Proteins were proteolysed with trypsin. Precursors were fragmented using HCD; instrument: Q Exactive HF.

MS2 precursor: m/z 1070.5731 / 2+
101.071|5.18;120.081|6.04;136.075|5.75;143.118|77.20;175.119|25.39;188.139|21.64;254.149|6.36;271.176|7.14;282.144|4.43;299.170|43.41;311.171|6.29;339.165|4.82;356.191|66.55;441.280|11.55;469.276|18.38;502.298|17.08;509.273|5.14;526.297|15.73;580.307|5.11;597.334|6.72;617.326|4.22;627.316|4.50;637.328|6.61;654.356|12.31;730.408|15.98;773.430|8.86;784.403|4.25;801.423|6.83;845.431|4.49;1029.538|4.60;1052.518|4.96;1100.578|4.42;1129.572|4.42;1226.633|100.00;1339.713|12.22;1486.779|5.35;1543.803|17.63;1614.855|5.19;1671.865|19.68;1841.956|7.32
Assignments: y1 +R (175.119) | y4 +LVD (502.298) | y5 +D (617.326) | y6 +L (730.408) | y7 +D (845.431) | y10 +GNL (1129.572) | y11 +P (1226.633) | y12 +I (1339.713) | y13 +F (1486.779) | y14 +G (1543.803) | y15 +A (1614.855) | y16 +G (1671.865) | y18 +GI (1841.956) | b2 +(cam)-IQ (299.170) | b3 +G (356.191) | b4 +I (469.276) | b5 +G (526.297) | b6 +A (597.334) | b7 +G (654.356) | b8 +F (801.423) | b2-NH3 (282.144) | b3-NH3 (339.165) | b5-NH3 (509.273) | b6-NH3 (580.307) | b7-NH3 (637.328) | b8-NH3 (784.403) | a1 (143.118) | a2 (271.176) | a4 (441.280) | a8 (773.430) | imm(Q) (101.071) | imm(F) (120.081)
Leading candidate: (cam)-IQGIGAGFIPGNLDLDLVDR
Certainty: 50%
Measured neutral mass: 2139.132 Da